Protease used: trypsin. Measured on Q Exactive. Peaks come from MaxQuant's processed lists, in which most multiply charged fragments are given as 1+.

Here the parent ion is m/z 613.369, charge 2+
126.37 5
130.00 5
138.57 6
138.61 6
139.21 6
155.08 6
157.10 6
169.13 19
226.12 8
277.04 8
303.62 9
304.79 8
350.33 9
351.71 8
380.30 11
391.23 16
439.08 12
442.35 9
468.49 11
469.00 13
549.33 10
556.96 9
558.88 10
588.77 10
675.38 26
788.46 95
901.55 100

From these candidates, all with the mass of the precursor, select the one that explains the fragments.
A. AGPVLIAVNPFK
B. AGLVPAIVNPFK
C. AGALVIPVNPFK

AGPVLIAVNPFK, choice A. How many b and y ions does each candidate match? 5 for A, 3 for B and 2 for C.

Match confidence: 99%
Fragment assignments: int GP = 155.08, b3 = 226.12, y3 = 391.23, y6 = 675.38, y7 = 788.46, y8 = 901.55